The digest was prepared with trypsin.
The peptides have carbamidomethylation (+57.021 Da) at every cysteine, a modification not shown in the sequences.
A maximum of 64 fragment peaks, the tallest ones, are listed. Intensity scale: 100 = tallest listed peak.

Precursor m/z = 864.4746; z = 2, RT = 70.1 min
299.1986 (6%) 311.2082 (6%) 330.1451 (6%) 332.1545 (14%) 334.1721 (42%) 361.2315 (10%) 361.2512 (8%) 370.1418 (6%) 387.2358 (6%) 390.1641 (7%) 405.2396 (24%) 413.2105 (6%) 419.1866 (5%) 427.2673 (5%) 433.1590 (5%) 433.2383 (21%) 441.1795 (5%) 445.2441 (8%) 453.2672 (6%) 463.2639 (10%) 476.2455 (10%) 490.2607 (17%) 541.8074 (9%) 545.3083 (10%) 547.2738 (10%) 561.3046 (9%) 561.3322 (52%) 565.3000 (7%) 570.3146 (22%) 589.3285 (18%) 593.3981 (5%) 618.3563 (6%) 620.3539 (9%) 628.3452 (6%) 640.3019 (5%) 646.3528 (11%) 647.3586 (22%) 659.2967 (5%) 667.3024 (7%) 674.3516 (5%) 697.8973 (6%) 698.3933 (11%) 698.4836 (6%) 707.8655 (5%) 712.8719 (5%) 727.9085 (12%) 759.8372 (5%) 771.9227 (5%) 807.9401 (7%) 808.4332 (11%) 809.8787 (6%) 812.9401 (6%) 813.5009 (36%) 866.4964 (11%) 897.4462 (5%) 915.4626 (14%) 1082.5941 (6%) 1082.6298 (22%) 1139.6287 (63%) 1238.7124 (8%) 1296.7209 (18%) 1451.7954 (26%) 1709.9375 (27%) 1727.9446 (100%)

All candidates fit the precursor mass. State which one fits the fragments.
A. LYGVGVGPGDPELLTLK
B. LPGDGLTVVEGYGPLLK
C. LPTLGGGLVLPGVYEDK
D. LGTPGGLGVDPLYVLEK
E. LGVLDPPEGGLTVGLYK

Best fit: A

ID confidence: confident
Annotation: 1727.9446 (precursor), 1139.6287 (y11), 561.3322 (a6), 334.1721 (b3), 813.5009 (y7), 1451.7954 (y15), 570.3146 (y11^2), 433.2383 (b4), 589.3285 (b6), 490.2607 (b5), 915.4626 (b10), 646.3528 (b7), 698.3933 (y14^2 13C), 541.8074 (y10^2), 561.3046 (y11-18^2), 1238.7124 (y12), 361.2512 (y3), 807.9401 (y16^2), 453.2672 (internal PELL), 697.8973 (y14^2), 1082.5941 (y10), 618.3563 (a7), 628.3452 (b7-18), 897.4462 (b10-18)